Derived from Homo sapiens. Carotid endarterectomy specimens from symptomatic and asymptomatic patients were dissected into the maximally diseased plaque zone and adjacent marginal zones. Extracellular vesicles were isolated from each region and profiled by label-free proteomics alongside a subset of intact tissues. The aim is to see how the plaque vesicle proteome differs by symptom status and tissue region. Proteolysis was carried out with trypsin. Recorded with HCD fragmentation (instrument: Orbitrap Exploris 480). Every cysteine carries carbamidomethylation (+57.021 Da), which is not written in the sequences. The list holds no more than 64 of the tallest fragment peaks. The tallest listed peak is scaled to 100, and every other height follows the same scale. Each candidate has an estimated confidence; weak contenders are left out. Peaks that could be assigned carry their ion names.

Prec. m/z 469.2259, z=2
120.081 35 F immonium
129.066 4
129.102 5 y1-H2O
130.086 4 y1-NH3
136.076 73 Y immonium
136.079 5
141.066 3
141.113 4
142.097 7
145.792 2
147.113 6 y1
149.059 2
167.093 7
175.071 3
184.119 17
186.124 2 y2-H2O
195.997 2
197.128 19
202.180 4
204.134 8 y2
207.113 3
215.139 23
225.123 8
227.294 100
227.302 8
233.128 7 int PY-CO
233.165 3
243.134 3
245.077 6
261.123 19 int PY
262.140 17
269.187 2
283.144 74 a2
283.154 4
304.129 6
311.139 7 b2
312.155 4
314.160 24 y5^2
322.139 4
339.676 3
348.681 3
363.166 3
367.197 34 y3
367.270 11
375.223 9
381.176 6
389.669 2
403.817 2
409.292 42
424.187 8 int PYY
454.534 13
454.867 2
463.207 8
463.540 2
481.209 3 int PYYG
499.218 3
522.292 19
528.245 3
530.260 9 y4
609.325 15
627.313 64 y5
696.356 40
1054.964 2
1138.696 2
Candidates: {"YFPYYGK": "99%"}
Chemical formula: C49H60N8O11; Theoretical neutral mass: 936.4382 Da; Precursor error: -1.0 ppm; Observed mass: 936.437 Da; Order not fixed by the main ion series: Y1-F2
Another precursor seems to contribute: ELSSFIDK (2+, m/z 469.74): b2 (243.134), y2 (262.140), y3 (375.223), y4 (522.292), y5 (609.325), y6 (696.356)